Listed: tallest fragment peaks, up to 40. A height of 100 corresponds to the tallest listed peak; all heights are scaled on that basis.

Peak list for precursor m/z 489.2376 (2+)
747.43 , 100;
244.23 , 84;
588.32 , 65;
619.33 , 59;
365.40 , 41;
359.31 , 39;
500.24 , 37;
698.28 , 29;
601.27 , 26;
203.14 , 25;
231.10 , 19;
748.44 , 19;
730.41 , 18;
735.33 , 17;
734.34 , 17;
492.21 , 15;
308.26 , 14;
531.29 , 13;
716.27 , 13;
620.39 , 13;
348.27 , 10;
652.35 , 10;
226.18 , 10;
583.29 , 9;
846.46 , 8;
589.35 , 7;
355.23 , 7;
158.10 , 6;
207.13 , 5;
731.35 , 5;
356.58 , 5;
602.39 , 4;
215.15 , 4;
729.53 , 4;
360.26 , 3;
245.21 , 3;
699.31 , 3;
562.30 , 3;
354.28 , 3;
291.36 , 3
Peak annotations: 203.14 [a2], 215.15 [y5-H2O++], 231.10 [b2], 291.36 [y3], 348.27 [y4], 359.31 [b3], 360.26 [b3 isotope], 365.40 [y8-H2O++], 531.29 [b5], 562.30 [y6], 601.27 [y7-H2O], 619.33 [y7], 620.39 [y7 isotope], 729.53 [y8-H2O], 730.41 [y8-NH3], 731.35 [y8-NH3 isotope], 747.43 [y8], 748.44 [y8 isotope], 846.46 [y9]
Best candidate: MVQGDVGSGK, 99%
Theoretical neutral mass: 976.4648 Da
Mass error: -4.2 ppm
Measured neutral mass: 976.461 Da

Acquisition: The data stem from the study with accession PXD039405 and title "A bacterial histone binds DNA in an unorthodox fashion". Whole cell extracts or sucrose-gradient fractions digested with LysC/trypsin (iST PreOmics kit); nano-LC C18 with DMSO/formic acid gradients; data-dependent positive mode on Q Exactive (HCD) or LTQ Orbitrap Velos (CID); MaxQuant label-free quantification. Sample details: organism: Bdellovibrio bacteriovorus; material: cells; extract: sucrose gradient top fraction (soluble cytosolic proteins); method: LTQ Orbitrap Velos, CID, 120 min stepped gradient. The peptides come from proteins digested with trypsin. Fragmentation: CID. Expect fragment mass errors of up to 0.5 m/z.